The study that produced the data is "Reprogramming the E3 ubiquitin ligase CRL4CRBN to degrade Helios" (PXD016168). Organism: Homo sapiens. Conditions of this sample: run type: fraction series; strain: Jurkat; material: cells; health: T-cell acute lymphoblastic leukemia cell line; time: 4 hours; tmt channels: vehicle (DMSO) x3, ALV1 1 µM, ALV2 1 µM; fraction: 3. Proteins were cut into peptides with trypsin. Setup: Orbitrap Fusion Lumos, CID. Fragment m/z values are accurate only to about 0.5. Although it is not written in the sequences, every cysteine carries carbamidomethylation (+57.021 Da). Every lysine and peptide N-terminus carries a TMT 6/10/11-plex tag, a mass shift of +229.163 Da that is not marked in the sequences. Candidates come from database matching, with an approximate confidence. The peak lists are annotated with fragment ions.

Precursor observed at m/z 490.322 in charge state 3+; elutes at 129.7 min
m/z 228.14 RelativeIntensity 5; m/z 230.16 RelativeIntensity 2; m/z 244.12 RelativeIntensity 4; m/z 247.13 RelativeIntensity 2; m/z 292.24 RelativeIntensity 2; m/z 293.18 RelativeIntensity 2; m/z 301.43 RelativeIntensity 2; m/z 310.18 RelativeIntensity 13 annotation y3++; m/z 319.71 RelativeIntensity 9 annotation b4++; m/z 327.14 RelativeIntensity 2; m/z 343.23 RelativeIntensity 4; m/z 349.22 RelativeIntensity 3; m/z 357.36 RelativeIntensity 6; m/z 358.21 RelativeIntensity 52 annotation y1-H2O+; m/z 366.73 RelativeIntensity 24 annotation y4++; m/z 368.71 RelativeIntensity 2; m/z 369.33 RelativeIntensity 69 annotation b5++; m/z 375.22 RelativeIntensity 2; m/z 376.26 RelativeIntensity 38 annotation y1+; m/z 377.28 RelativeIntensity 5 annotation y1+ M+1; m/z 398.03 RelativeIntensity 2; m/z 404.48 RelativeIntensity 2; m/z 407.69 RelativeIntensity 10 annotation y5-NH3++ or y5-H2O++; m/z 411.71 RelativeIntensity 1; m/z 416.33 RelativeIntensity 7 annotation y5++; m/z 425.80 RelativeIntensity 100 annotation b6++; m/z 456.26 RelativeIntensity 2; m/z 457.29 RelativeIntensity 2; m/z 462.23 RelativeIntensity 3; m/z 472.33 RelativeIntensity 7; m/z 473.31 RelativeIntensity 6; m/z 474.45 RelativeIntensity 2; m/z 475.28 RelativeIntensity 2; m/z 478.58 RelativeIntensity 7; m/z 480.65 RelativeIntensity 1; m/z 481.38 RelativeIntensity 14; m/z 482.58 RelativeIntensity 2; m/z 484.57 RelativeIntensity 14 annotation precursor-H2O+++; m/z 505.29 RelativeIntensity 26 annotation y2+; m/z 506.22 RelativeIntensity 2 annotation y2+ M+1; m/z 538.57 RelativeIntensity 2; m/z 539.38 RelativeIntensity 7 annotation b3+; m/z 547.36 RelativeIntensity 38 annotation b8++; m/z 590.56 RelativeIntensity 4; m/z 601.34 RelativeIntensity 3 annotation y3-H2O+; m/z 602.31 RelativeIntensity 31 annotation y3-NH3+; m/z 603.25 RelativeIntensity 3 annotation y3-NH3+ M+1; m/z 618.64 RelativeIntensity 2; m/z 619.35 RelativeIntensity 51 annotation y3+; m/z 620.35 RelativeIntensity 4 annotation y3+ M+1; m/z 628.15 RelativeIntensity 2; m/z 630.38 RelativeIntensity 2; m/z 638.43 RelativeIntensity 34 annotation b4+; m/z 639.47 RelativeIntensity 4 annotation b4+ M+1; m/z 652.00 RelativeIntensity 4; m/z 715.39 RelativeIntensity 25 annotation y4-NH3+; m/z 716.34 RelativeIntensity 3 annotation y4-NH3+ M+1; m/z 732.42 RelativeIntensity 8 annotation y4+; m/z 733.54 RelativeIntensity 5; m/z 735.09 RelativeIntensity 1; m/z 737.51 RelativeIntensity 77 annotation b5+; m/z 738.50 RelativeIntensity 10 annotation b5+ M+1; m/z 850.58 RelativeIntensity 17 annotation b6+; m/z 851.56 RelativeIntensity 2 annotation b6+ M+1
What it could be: {"PLVVVINEK": "99%"}
Molecular formula: C63[13C]8H123N13[15N]2O17 | Theoretical neutral mass: 1467.9430 Da | Explained intensity: 86% | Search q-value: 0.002 | Protein: UDP-N-acetylglucosamine transferase subunit ALG13 (ALG13, Q9NP73)